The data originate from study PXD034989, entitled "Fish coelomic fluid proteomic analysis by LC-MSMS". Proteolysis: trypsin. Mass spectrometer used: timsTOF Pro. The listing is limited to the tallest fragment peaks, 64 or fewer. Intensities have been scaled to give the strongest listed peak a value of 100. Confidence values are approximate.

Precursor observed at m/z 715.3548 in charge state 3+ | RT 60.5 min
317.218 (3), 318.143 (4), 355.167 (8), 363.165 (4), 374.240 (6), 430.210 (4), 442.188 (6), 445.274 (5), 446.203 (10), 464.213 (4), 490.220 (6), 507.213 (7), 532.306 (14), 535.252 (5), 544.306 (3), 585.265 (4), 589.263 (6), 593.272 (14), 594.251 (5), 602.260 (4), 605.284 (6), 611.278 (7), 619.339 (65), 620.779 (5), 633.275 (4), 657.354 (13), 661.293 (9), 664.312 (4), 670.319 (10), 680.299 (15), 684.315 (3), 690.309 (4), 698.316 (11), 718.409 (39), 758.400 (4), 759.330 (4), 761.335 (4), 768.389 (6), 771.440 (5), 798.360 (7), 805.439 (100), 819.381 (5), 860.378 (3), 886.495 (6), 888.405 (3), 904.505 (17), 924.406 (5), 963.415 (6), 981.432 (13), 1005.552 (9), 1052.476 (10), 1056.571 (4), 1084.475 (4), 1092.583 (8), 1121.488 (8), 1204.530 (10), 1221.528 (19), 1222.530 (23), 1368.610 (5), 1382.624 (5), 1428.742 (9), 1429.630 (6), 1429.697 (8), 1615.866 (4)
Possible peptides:
1. YGAATFSPEGASTVSVSSAGGLK (99%)
Modified residues: none
Elemental formula: C93H146N24O34
Theoretical neutral mass: 2143.0433 Da
Share of listed intensity explained: 68%
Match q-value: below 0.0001
Fragment assignments:
317.218 3 y3
318.143 4 ?
355.167 8 ?
363.165 4 b4
374.240 6 y4
430.210 4 ?
442.188 6 ?
445.274 5 y5
446.203 10 b5-H2O
464.213 4 b5
490.220 6 ?
507.213 7 ?
532.306 14 y6
535.252 5 ?
544.306 3 ?
585.265 4 ?
589.263 6 ?
593.272 14 b6-H2O
594.251 5 ?
602.260 4 ?
605.284 6 ?
611.278 7 b6
619.339 65 y7
620.779 5 ?
633.275 4 ?
657.354 13 ?
661.293 9 ?
664.312 4 ?
670.319 10 a7
680.299 15 b7-H2O
684.315 3 ?
690.309 4 ?
698.316 11 b7
718.409 39 y8
758.400 4 ?
759.330 4 ?
761.335 4 ?
768.389 6 ?
771.440 5 ?
798.360 7 ?
805.439 100 y9
819.381 5 ?
860.378 3 ?
886.495 6 y10-H2O
888.405 3 ?
904.505 17 y10
924.406 5 b9
963.415 6 b10-H2O
981.432 13 b10
1005.552 9 y11
1052.476 10 b11
1056.571 4 ?
1084.475 4 ?
1092.583 8 y12
1121.488 8 b12-H2O
1204.530 10 ?
1221.528 19 ?
1222.530 23 b13-H2O
1368.610 5 ?
1382.624 5 ?
1428.742 9 y16-H2O
1429.630 6 ?
1429.697 8 y16-NH3
1615.866 4 ?